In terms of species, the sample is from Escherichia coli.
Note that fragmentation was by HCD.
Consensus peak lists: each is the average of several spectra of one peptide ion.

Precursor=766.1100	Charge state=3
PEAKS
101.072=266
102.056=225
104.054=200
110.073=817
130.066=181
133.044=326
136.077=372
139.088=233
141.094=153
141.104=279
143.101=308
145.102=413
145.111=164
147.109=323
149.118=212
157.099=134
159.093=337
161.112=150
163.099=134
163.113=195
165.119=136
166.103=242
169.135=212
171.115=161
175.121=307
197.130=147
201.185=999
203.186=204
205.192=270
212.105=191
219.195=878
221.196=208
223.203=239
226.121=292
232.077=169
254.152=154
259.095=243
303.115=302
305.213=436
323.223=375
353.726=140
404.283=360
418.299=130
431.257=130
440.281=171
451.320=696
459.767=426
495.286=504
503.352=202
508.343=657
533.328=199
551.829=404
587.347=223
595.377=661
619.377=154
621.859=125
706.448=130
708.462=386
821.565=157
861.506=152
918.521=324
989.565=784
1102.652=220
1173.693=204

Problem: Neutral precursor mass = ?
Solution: Using (m/z − 1.00728) × 3, the mass is 2295.308 Da.

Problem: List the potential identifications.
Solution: [+304.2054]-VVTEGAGALAC[+57.0215]AALLSGK[+304.2054] - 0.99

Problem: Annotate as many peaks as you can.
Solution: [(989.565, "b8"), (451.320, "y1"), (595.377, "y3"), (508.343, "y2"), (305.213, "cleaved tag"), (708.462, "y4"), (404.283, "b1"), (133.044, "imm. C(cam)"), (918.521, "b7"), (303.115, "int(AC[+57.0215]A)"), (102.056, "imm. E"), (1102.652, "b9"), (1173.693, "b10"), (503.352, "b2"), (861.506, "b6")]